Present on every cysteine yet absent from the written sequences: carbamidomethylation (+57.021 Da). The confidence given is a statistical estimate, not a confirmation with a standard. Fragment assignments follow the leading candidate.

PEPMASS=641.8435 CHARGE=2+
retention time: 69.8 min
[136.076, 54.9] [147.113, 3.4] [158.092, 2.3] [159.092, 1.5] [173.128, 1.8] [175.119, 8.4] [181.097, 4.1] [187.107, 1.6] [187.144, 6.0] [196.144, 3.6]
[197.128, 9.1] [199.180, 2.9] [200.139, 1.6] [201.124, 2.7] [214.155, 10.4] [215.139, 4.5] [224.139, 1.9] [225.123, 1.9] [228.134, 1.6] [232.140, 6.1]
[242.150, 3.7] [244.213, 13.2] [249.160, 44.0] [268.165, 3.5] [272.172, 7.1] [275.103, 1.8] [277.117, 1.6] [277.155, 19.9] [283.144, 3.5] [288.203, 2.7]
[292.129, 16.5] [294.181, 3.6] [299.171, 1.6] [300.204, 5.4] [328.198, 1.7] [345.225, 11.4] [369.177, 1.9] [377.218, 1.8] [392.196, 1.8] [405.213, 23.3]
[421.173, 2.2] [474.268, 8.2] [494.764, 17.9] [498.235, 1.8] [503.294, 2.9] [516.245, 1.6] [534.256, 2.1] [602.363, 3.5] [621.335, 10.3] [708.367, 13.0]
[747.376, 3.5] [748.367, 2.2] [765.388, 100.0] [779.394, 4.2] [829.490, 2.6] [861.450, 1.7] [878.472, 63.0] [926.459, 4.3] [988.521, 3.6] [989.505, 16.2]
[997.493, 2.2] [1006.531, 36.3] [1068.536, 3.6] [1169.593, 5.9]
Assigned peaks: imm. Y at 136.076, y1-17 at 158.092, y1 at 175.119, int QI-28 at 214.155, y2 at 232.140, int QI at 242.150, a2 at 249.160, int FE at 277.117, b2 at 277.155, int YQ at 292.129, int QIG at 299.171, y3-17 at 328.198, y3 at 345.225, a3 at 377.218, b3 at 405.213, int GSFE at 421.173, y4 at 474.268, y9-18(2+) at 494.764, y5 at 621.335, y6 at 708.367, y7-18 at 747.376, y7-17 at 748.367, y7 at 765.388, y8-17 at 861.450, y8 at 878.472, y9-18 at 988.521, y9-17 at 989.505, y9 at 1006.531, y10 at 1169.593
Candidates, best first:
- LYQIGSFELGR, 99%
Calculated mass: 1281.6717 Da
Explained intensity: 80%
Species: Entamoeba histolytica
Neutral mass: 1281.672 Da
Likely also present: LTAAFGGLEEFK (2+), giving y1 at 147.113, b2 at 215.139, y2 at 294.181, y7 at 779.394, y8 at 926.459, y9 at 997.493, y10 at 1068.536

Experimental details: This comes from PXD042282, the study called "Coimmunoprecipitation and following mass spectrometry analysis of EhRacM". Sample: Entamoeba histolytica HM-1:IMSS. Sample conditions: strain: HM-1:IMSS; material: trophozoites; genotype: HA-EhRacM overexpression; treatment: DSP crosslinking; medium: BIS medium; extract: anti-HA co-immunoprecipitation eluate. Digest: trypsin. Measured on Orbitrap Fusion Lumos.